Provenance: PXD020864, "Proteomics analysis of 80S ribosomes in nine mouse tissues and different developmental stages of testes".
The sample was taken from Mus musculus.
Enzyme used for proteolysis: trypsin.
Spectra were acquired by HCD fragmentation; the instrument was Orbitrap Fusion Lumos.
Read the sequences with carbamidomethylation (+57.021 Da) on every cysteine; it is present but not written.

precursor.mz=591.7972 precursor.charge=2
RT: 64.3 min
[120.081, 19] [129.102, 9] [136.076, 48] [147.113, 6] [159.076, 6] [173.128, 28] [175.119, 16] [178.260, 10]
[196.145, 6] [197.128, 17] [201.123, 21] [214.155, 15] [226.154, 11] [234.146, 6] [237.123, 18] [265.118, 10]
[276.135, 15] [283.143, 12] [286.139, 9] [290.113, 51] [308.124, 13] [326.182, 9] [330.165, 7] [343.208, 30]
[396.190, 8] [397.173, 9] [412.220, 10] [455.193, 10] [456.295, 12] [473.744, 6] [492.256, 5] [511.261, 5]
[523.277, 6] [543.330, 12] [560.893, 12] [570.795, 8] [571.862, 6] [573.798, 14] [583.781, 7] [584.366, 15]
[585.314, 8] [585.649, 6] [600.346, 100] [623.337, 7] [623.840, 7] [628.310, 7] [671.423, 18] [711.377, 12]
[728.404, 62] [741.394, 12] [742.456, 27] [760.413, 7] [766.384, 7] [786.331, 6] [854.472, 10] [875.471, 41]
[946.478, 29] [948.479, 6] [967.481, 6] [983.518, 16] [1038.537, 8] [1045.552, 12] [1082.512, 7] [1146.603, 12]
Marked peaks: 175.119 y(1), 343.208 y(3), 456.295 y(4), 543.330 y(5), 600.346 y(6), 728.404 y(7), 875.471 y(8), 1038.537 y(9), 308.124 b(2), 455.193 b(3), 326.182 y(3)-NH3, 711.377 y(7)-NH3, 511.261 y(9)-NH3^2+, 290.113 b(2)-H2O, 173.128 int SL-CO, 201.123 int SL, 276.135 int FQ, 120.081 immonium F, 136.076 immonium Y
Putative peptide: [+43.0058]-TYFQGSLPAR
Probability correct: 0.90
Formula: C53H79N15O16; Calculated monoisotopic mass: 1181.5829 Da; Error: -2.6 ppm; Species: Mus musculus; Measured neutral mass: 1181.580 Da